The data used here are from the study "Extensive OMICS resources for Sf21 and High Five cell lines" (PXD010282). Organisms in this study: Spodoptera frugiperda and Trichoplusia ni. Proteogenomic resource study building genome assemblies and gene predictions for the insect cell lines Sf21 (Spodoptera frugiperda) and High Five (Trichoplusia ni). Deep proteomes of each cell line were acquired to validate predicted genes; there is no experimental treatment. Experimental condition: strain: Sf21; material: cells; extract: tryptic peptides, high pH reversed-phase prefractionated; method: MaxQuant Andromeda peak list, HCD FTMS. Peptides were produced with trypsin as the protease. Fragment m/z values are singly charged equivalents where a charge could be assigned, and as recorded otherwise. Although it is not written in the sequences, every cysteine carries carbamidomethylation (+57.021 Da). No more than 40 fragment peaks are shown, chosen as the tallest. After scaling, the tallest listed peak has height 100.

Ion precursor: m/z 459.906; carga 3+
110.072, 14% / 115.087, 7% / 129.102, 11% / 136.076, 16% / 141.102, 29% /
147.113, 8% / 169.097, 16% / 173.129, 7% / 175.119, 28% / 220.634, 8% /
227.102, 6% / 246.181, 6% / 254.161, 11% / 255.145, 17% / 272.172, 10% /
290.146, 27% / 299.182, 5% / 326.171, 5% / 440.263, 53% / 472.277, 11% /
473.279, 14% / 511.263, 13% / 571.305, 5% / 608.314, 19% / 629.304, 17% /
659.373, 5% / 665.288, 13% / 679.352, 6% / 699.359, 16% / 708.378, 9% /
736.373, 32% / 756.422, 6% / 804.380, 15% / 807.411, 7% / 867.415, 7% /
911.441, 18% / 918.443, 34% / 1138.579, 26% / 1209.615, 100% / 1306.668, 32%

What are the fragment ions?
175.119,y1 +R
272.172,y2 +P
440.263,y4 +PA
220.634,y4^2
571.305,y5 +M
699.359,y6 +Q
911.441,y8 +PD
1138.579,y10 +AR
1209.615,y11 +A
1306.668,y12 +P
169.097,b2 +AP
679.352,b7
807.411,b8 +Q
254.161,y2-H2O
255.145,y2-NH3
141.102,a2
299.182,internal AAR
608.314,internal PAARPD

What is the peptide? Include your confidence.
  APAARPDQMPAPR	0.99

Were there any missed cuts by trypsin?
Zero missed sites.

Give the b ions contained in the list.
b2, b7 and b8.

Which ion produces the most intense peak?
Peak m/z 1209.615 -> y11: the last 11 residues (AARPDQMPAPR), charge 1+.